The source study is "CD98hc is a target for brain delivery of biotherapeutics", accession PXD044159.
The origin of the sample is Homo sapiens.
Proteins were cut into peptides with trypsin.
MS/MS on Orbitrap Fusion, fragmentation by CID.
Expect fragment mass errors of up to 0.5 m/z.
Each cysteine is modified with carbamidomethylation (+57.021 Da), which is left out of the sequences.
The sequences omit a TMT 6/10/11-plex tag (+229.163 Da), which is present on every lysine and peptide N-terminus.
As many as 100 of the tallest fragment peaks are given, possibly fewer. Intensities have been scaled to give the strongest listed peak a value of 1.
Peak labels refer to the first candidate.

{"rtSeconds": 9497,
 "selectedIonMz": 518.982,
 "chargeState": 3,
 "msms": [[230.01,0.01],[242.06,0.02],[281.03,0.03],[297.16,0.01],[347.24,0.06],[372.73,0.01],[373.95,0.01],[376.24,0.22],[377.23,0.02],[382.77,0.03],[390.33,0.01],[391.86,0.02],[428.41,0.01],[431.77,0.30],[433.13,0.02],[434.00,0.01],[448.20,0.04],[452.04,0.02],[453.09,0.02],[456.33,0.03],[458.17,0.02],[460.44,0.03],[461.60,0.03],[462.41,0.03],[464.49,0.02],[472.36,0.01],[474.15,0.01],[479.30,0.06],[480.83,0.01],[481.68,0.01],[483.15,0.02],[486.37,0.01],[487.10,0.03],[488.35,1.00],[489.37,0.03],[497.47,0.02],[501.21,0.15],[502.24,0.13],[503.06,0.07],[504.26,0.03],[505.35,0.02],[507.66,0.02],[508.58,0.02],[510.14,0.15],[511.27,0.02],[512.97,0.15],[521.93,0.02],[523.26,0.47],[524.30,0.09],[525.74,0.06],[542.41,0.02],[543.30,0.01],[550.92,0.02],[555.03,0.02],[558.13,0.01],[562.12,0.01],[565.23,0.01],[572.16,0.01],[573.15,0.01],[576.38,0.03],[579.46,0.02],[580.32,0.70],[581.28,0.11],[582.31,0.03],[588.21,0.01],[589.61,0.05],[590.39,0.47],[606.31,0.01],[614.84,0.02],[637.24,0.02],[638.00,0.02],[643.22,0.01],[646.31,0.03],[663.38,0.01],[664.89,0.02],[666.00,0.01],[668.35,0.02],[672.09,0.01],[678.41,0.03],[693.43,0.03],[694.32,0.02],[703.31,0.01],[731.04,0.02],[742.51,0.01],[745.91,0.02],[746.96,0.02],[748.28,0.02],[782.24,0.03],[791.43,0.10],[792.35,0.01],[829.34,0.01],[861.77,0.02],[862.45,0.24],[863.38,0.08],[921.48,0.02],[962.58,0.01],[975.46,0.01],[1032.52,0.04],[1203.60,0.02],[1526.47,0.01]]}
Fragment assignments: {"y1": 376.24, "y2": 523.26, "y3": 580.32, "y4": 693.43, "y4++": 347.24, "y5++": 382.77, "b4": 678.41, "b5": 791.43, "b6": 862.45, "b6++": 431.77, "b7++": 488.35, "b8": 1032.52, "b9++": 590.39, "b7-H2O++": 479.30, "precursor-H2O+++": 512.97, "y1 M+1": 377.23, "y2 M+1": 524.30, "y3 M+1": 581.28, "b5 M+1": 792.35, "b6 M+1": 863.38}
Proposed sequence: YGDLIALGFK (confidence 0.99)
Modifications: only the fixed ones
Chemical formula: C69[13C]8H121N13[15N]2O18
Monoisotopic mass: 1553.9223 Da
Cleavages seen: 6 of 9
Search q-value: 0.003
Source protein: Long-chain-fatty-acid--CoA ligase ACSBG1 (ACSBG1, Q96GR2)